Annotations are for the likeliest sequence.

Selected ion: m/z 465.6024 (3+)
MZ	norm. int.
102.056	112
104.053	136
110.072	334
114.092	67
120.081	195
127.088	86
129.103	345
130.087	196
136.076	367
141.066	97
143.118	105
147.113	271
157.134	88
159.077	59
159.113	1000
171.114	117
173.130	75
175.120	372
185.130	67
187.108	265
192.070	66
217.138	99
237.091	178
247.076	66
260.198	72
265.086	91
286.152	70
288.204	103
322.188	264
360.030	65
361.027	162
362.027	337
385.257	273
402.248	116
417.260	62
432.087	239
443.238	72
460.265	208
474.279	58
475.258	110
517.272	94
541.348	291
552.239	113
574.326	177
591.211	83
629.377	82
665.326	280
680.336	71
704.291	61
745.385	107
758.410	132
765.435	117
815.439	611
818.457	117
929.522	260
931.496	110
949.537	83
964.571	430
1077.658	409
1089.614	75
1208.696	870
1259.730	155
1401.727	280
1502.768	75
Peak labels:
m/z 147.113: y1
m/z 260.198: y2
m/z 964.571: y8
m/z 1077.658: y9
m/z 1208.696: y10
m/z 187.108: b2
m/z 129.103: y1-H2O
m/z 130.087: y1-NH3
m/z 474.279: y8-NH3(2+)
m/z 159.113: a2
m/z 104.053: immonium M
m/z 110.072: immonium H
ID: SVMLHRPNLSLK
Posterior probability: 90%
Mods: none
Matched intensity: 36%
Backbone bonds with an ion: 5 of 11
Neutral mass: 1393.785 Da
Order not shown by the fragments: S1-V2, H5-S10

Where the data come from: This sample is of Enterobacter cloacae origin. Sample details: strain: ATCC 23355; material: cell lysate; extract: streptavidin enrichment of click-labelled proteins. The protease here was trypsin. Recorded on Q Exactive Plus. These are deconvoluted peaks, so an ion of higher charge, the precursor included, can appear at its 1+ m/z.